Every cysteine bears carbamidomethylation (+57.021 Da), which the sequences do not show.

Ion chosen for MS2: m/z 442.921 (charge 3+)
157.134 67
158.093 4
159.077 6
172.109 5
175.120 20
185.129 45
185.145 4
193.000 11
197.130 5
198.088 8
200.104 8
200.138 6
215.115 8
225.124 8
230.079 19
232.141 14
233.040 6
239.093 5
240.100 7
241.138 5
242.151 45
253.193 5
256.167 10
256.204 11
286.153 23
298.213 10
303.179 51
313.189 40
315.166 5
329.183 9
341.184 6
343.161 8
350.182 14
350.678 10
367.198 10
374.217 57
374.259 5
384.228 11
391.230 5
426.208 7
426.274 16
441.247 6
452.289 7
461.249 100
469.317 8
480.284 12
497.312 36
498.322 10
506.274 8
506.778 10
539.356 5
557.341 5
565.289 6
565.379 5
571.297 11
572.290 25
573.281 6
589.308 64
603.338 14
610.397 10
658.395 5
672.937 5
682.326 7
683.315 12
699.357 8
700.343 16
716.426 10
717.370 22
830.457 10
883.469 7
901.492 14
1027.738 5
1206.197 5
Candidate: ALLQALQQSAAGR
Match confidence: 0.99
Modifications: none
Molecular formula: C56H99N19O18
Monoisotopic mass: 1325.7415 Da
Matched intensity: 74%
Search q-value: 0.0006
Neutral mass: 1325.741 Da
Termini: one end was not made by the enzyme
Stretches of unproven order: A1-L2
Fragment ions: 157.134: a2 | 158.093: y1-NH3 | 159.077: int. SA | 172.109: int. QA-CO | 175.120: y1 | 185.129: b2 | 200.104: int. QA | 215.115: y2-NH3 | 232.141: y2 | 242.151: int. LQ | 286.153: y3-NH3 | 298.213: b3 | 303.179: y3 | 313.189: int. LQA | 350.182: y7-H2O^2+ | 350.678: y7-NH3^2+ | 374.217: y4 | 426.274: b4 | 441.247: int. QALQ | 461.249: y5 | 469.317: a5 | 480.284: b5-NH3 | 497.312: b5 | 506.274: y10-H2O^2+ | 506.778: y10-H2O^2+ isotope | 571.297: y6-H2O | 572.290: y6-NH3 | 589.308: y6 | 610.397: b6 | 699.357: y7-H2O | 700.343: y7-NH3 | 717.370: y7 | 830.457: y8 | 883.469: y9-H2O | 901.492: y9

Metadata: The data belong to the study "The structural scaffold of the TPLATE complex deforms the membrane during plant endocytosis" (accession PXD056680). The sample derives from Arabidopsis thaliana. The protein sample was treated with trypsin for digestion.